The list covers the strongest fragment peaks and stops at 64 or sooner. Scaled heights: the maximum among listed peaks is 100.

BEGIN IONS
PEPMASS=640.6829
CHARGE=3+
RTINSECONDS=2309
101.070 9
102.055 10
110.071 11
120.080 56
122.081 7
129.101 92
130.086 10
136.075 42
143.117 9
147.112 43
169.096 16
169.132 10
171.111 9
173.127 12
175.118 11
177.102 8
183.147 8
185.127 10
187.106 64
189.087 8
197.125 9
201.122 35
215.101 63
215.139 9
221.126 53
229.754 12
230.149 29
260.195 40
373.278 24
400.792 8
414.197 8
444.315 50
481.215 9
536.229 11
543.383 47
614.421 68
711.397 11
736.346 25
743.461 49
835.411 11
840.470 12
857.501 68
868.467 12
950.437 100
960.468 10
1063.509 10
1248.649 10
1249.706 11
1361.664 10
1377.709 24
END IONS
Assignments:
y1 +K	147.112
y2 +L	260.195
y3 +L	373.278
y4 +A	444.315
y5 +V	543.383
y6 +A	614.421
y7 +E	743.461
y8 +N	857.501
y12	1377.709
b2 +VD	215.101
b7	835.411
b8 +D	950.437
y1-18	129.101
y1-17	130.086
y8-17	840.470
a2	187.106
int AV-28	143.117
int AV	171.111
int VT-28	173.127
int AL	185.127
int VT	201.122
int TK	230.149
int NEAV	414.197
int KEYD	536.229
immonium E	102.055
immonium Y	136.075
Proposed peptide: VDVTKEYDINEAVALLK (confident)
Mods: none | Formula: C86H142N20O29 | Calculated mass: 1919.0252 Da | Intensity explained: 73% | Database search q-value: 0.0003 | Species: Vibrio cholerae

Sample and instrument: Species of origin: Vibrio cholerae O1 biovar El Tor str. N16961. Sample details: material: cell lysate immunoprecipitate; genotype: wild type with empty vector control; treatment: anti-FLAG pull-down; medium: LB; time: mid-log phase. Peptides were produced with trypsin as the protease. Instrument: Q Exactive Plus (fragmentation by HCD).